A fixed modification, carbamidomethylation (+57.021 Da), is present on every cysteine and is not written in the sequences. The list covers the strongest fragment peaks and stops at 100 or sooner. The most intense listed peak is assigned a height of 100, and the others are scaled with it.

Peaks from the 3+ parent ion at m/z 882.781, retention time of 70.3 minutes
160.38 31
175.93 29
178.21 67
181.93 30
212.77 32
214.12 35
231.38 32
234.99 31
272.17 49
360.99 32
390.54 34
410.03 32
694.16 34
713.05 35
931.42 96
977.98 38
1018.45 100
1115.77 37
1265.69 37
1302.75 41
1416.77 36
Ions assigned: 214.12 is b3, 272.17 is y2, 931.42 is y8, 1018.45 is y9
Best hit: AAALELPHIWGGLADLSGADTEWPR
Match probability: 60%
Measured neutral mass: 2645.321 Da

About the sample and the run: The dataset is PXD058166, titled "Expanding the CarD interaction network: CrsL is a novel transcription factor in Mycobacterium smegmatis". The origin of the sample is Mycolicibacterium smegmatis. The sample: material: cells; genotype: CarD-FLAG; treatment: anhydrotetracycline induction; dose: 1 ng/mL anhydrotetracycline; time: stationary phase (24 h); medium: Middlebrook 7H9 with 0.2% glycerol and 0.05% Tween 80; extract: anti-FLAG immunoprecipitation eluate. The sample was digested using trypsin. The fragmentation method was HCD, and the measurements were made on Orbitrap Fusion Lumos.